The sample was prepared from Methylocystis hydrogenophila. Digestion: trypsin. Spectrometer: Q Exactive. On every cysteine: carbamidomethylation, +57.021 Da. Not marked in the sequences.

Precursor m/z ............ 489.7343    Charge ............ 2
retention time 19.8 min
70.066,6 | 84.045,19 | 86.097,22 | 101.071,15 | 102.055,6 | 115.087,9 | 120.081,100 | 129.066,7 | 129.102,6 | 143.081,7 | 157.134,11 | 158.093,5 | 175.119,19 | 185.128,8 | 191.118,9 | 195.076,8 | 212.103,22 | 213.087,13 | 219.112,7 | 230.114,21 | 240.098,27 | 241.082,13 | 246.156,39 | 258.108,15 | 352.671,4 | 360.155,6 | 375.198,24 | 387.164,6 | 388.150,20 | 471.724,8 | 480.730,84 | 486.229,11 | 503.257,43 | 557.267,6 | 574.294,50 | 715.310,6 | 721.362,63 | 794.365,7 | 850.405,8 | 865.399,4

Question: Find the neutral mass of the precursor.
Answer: M = (m/z − 1.00728) × 2 = 977.454 Da.

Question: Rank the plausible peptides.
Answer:
1. QEFAQEAR, 99%

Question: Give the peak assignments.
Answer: 84.045 imm. E-H2O, 101.071 a1, 102.055 imm. E, 120.081 imm. F, 158.093 y1-NH3, 175.119 y1, 191.118 internal FA-CO, 219.112 internal FA, 230.114 a2, 240.098 b2-H2O, 241.082 b2-NH3, 246.156 y2, 258.108 b2, 352.671 y6-NH3^2, 375.198 y3, 387.164 b3-H2O, 388.150 b3-NH3, 480.730 precursor-H2O^2, 486.229 y4-NH3, 503.257 y4, 557.267 y5-NH3, 574.294 y5, 715.310 b6-H2O, 721.362 y6, 850.405 y7

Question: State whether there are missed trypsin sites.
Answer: Zero missed sites.

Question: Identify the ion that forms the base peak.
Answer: m/z 120.081 is due to imm. F, that is, the immonium ion of phenylalanine.

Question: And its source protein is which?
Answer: Lytic murein transglycosylase (F7D13_04875, A0ABX6EFY6, Methylocystis rosea), residues 37 to 44; the same sequence is also encoded elsewhere (other genes: 1).

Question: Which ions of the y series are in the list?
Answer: y1, y2, y3, y4, y5, y6 and y7.